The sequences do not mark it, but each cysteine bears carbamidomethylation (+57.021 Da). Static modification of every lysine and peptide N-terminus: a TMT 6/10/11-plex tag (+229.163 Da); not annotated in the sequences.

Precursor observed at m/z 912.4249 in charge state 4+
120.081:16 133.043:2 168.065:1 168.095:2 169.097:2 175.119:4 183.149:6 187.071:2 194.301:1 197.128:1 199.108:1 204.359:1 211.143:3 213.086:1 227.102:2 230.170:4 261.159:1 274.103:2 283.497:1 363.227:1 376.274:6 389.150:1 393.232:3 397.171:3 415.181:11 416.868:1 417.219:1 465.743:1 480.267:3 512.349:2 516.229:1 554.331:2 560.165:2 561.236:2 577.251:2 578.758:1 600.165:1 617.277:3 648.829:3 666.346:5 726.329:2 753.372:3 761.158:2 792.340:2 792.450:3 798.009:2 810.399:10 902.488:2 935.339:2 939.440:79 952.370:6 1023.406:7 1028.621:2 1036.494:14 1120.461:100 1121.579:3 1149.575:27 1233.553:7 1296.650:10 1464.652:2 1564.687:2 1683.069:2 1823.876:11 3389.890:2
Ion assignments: 175.119 is y1+ +R; 417.219 is y4+ +GGQ; 577.251 is y5+ +C; 792.340 is y7+ +SQ; 952.370 is y8+ +C; 1023.406 is y9+ +A; 1120.461 is y10+ +P; 1233.553 is y11+ +L; 617.277 is y11++; 393.232 is b1+ +Y; 480.267 is b2+ +S; 666.346 is b3+ +W; 753.372 is b4+ +S; 810.399 is b5+ +G; 939.440 is b6+ +E; 1036.494 is b7+ +P; 1149.575 is b8+ +L; 1296.650 is b9+ +F; 935.339 is y8-NH3+; 1121.579 is a8+; 169.097 is int PA; 183.149 is int PL-CO; 187.071 is int GE; 199.108 is int PT; 211.143 is int PL; 227.102 is int EP; 261.159 is int LF; 274.103 is int SGE; 415.181 is int PTSE; 120.081 is Imm-F; 133.043 is Imm-C(cam); 230.170 is cleaved tag
Assignment: YSWSGEPLFLTCPTSEVTELPACSQCGGQR, probability 99%
Modified residues: only the fixed ones
Chemical formula: C154[13C]4H241N40[15N]O52S3
Precursor mass error: -1.0 ppm
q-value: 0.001
Protein: Programmed cell death protein 2-like (PDCD2L, Q9BRP1)
Position in protein: 267-296
Measured neutral mass: 3645.670 Da
Order taken from the database: L10-E19, S24-Q25, G27-Q29

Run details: The sample comes from Homo sapiens. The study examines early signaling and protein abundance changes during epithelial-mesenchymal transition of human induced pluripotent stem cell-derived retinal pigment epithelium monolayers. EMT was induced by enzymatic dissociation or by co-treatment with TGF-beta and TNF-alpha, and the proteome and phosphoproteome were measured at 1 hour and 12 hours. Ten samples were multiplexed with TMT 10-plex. Recorded for this sample: strain: hiPSC-derived retinal pigment epithelium (from IMR-90 fibroblast iPSCs); material: cells. The sample was digested using trypsin. Measured on Q Exactive. These are deconvoluted peaks, so an ion of higher charge, the precursor included, can appear at its 1+ m/z.